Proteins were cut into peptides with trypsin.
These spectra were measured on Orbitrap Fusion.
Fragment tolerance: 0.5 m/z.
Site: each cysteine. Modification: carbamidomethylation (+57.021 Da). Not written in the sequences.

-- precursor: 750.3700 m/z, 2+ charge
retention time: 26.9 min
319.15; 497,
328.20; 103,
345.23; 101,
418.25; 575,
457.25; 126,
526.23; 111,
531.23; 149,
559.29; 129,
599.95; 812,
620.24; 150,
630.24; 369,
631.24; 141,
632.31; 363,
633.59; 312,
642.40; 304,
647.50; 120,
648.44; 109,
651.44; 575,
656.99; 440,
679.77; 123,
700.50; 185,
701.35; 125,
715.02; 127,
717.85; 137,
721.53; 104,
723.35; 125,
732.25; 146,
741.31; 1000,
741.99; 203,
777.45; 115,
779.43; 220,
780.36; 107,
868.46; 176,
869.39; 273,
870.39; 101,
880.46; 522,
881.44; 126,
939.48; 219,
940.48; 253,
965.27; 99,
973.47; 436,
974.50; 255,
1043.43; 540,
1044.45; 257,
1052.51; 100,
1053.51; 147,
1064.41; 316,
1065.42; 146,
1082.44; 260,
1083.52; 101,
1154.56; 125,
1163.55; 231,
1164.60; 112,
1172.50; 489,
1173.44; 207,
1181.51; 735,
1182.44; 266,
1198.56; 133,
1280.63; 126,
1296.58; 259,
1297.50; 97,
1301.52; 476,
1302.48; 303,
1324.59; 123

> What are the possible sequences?
* VVEEYTM[+15.9949]TIVDGK (very strong, 99%)

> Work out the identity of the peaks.
319.15 y3, 418.25 y4, 531.23 y5, 632.31 y6, 779.43 y7, 880.46 y8, 1043.43 y9, 1172.50 y10, 1301.52 y11, 651.44 y11^2, 328.20 b3, 457.25 b4, 620.24 b5, 868.46 b7, 1082.44 b9, 1181.51 b10, 1296.58 b11, 1064.41 b9-H2O, 1163.55 b10-H2O, 741.31 prec-H2O^2, 780.36 y7 13C, 881.44 y8 13C, 1044.45 y9 13C, 1065.42 b9-H2O 13C, 1083.52 b9 13C, 1164.60 b10-H2O 13C, 1173.44 y10 13C, 1182.44 b10 13C, 1297.50 b11 13C, 1302.48 y11 13C

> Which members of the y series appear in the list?
y3, y4, y5, y6, y7, y8, y9, y10 and y11.

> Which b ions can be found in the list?
b3, b4, b5, b7, b9, b10 and b11.